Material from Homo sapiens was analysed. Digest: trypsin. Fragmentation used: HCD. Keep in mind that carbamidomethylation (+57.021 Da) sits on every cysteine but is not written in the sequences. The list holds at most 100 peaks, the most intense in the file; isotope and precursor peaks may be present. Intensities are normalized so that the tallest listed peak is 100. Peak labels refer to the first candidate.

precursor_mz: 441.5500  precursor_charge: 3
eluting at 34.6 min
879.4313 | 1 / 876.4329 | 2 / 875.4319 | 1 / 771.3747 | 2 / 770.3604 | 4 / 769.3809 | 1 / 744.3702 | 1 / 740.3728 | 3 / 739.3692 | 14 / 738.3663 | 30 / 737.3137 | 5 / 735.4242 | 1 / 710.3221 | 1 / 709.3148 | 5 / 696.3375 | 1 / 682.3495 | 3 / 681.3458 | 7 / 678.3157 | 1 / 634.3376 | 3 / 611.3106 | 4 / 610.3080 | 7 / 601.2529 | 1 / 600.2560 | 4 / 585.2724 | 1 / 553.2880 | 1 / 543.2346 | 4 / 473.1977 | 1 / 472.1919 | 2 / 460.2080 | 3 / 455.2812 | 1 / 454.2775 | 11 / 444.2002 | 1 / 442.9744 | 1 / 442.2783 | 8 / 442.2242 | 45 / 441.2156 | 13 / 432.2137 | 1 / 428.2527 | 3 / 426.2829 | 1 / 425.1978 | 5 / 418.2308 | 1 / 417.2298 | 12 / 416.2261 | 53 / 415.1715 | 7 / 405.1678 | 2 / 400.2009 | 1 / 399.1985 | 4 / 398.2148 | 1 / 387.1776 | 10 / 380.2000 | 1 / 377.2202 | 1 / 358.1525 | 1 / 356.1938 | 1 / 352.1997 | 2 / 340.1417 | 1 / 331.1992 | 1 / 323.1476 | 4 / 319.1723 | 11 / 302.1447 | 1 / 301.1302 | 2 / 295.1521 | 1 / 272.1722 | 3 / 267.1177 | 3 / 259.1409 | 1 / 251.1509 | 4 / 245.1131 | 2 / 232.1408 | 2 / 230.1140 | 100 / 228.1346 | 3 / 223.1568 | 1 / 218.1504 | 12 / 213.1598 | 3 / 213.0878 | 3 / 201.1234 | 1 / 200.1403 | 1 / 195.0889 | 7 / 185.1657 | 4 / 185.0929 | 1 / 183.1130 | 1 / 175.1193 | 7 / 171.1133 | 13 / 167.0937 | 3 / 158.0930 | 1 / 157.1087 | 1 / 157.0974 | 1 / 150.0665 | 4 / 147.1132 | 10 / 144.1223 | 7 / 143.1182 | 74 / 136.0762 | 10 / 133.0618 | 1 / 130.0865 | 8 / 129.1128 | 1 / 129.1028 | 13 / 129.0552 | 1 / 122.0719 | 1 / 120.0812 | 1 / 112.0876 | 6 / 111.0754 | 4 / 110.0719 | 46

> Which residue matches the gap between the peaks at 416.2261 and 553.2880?
Measured gap 137.0619 versus residue mass 137.0589: a match to histidine (H).

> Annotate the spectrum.
Imm-H (110.0719) | Imm-H 13C (111.0754) | Imm-R-NH3 (112.0876) | Imm-R (129.1128) | Imm-Y (136.0762) | a2 (143.1182) | a2 13C (144.1223) | internal PS-CO (157.0974) | y1-H2O (157.1087) | y1-NH3 (158.0930) | internal HG-CO (167.0937) | b2 (171.1133) | y1 (175.1193) | internal PS (185.0929) | internal HG (195.0889) | a3 (200.1403) | b3 (228.1346) | y2 (232.1408) | internal YH (301.1302) | y3-NH3 (302.1447) | y3 (319.1723) | internal HGAG (323.1476) | internal GYH (358.1525) | y4-H2O (398.2148) | y4-NH3 (399.1985) | y4-NH3 13C (400.2009) | internal GGYH (415.1715) | y4 (416.2261) | y4 13C (417.2298) | y4 13C2 (418.2308) | y5 (553.2880) | y6 (610.3080) | y6 13C (611.3106) | y7 (681.3458) | y7 13C (682.3495) | y8 (738.3663) | y8 13C (739.3692) | y8 13C2 (740.3728) | b9 (770.3604) | y9 (875.4319)

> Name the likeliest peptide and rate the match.
GLGGYHGAGHPSGR
Reliability: 99%
Not ruled out: none close

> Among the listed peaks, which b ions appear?
b2, b3 and b9.